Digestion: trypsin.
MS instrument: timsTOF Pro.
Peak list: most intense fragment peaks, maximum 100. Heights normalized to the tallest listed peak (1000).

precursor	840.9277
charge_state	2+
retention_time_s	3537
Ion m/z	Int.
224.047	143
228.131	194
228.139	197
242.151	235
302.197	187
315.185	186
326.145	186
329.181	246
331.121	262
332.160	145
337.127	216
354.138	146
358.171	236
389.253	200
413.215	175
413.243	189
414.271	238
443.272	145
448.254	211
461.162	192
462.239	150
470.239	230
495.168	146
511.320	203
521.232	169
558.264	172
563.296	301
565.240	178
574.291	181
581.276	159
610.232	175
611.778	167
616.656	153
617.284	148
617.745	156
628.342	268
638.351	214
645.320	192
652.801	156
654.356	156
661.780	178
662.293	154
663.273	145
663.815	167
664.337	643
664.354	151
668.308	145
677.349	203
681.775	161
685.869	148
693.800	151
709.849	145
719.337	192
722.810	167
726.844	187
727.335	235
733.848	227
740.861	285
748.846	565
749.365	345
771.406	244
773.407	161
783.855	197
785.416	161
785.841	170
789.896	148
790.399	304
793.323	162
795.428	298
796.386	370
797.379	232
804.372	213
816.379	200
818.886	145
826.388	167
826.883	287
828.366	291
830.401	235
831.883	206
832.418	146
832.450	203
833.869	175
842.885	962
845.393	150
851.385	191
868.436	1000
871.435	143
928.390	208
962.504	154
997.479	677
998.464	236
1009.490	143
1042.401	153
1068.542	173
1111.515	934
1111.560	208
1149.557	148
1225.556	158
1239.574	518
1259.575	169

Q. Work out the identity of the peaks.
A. 389.253 -> y3, 563.296 -> y4, 664.337 -> y5, 868.436 -> y7, 997.479 -> y8, 1111.515 -> y9, 1239.574 -> y10, 733.848 -> y12++, 790.399 -> y13++, 329.181 -> b3, 611.778 -> y10-NH3++, 796.386 -> b7-NH3, 832.418 -> precursor-NH3++

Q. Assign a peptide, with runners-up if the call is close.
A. TINLQNEGFTC[+71.0371]TIR
Probability correct: 0.99
Other candidates: none close

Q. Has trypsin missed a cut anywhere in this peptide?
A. No.

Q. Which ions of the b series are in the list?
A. b3.